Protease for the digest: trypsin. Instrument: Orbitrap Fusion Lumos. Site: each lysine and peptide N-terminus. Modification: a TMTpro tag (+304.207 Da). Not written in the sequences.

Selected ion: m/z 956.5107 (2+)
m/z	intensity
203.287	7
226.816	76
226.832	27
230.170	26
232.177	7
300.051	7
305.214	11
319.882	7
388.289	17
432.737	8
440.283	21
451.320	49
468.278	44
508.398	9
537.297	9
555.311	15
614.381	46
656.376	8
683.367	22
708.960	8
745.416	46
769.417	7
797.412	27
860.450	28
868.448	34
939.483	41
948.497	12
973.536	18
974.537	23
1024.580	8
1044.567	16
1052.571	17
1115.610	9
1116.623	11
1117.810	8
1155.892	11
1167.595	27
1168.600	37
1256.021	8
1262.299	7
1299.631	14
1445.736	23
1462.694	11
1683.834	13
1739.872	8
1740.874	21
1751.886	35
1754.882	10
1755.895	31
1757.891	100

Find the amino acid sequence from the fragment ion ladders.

The 2+ precursor at m/z 956.5107 corresponds to a neutral mass of 1911.007 Da.

Start at 19.018 (water plus a proton) and follow the y series from the C-terminus:
y1 451.320: +432.302 = K(+304.21)
y2 614.381: +163.061 = Y
y3 745.416: +131.035 = M
y4 860.450: +115.034 = D
y5 973.536: +113.086 = L/I
y6 1044.567: +71.031 = A
y7 1115.610: +71.043 = A
From the last y ion to the whole peptide (MH+): 796.40 = an open gap

b ions, from the N-terminus, starting at a proton (1.007):
b1 468.278: +467.271 = Y with the terminal +304.21
b2 555.311: +87.033 = S
b3 683.367: +128.056 = Q
b4 797.412: +114.045 = N
b5 868.448: +71.036 = A
b6 939.483: +71.035 = A
b7 1052.571: +113.088 = L/I
b8 1167.595: +115.024 = D
The last b ion falls 726.41 short of MH+ minus water, which corresponds to an open gap

The peptide matched here is YSQNAALDMYK; its mass is calculated as 1911.006 Da. Telling L from I takes more than these masses.

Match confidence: 0.99
Peak assignments: intact tag = 305.214, a1 = 440.283, y1 = 451.320, b1 = 468.278, b2-H2O = 537.297, b2 = 555.311, y2 = 614.381, b3 = 683.367, y3 = 745.416, a4 = 769.417, b4 = 797.412, y4 = 860.450, b5 = 868.448, b6 = 939.483, y5 = 973.536, a7 = 1024.580, y6 = 1044.567, b7 = 1052.571, y7 = 1115.610, y7 M+1 = 1116.623, b8 = 1167.595, b8 M+1 = 1168.600